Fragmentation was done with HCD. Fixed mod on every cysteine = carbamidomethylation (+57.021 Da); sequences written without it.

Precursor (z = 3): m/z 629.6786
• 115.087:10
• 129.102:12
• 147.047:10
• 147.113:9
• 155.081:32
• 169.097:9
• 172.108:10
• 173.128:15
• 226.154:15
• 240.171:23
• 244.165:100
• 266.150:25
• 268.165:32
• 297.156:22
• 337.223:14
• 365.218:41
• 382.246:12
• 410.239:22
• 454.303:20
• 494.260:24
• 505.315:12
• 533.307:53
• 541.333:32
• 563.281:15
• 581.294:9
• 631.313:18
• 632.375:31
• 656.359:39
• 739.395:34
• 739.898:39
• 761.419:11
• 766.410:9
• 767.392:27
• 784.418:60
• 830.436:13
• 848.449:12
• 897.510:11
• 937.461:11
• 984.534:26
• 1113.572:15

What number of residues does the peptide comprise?
A total of 19 residues.

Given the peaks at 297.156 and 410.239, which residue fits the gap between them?
The match is leucine or isoleucine (L/I): gap 113.083, residue mass 113.084.

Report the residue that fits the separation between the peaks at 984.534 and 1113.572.
The peaks are 129.038 apart, matching glutamate (E) with residue mass 129.043.

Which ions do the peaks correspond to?
y1+ +K = 147.113 | y2+ +P = 244.165 | y4+ +PL = 454.303 | y5+ +S = 541.333 | y6+ +D = 656.359 | y7+ +Q = 784.418 | y8+ +I = 897.510 | y9+ +S = 984.534 | y10+ +E = 1113.572 | y14++ = 739.395 | b4+ = 297.156 | b5+ +I = 410.239 | y1-H2O+ = 129.102 | y2-H2O+ = 226.154 | y7-H2O+ = 766.410 | y7-NH3+ = 767.392 | a2+ = 115.087 | a5+ = 382.246 | internal-PG = 155.081 | internal-AP = 169.097 | internal-PPA = 266.150 | internal-PGI = 268.165 | internal-PGIP = 365.218 | internal-PPAVE = 494.260 | internal-PGIPPA = 533.307 | internal-PPAVES = 581.294 | y14++ 13C = 739.898

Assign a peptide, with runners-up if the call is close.
AAPGIPPAVESIQDSPLPK
Match confidence: 0.99

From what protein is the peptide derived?
Tubulin-specific chaperone C (TBCC, Q15814), residues 154 to 172.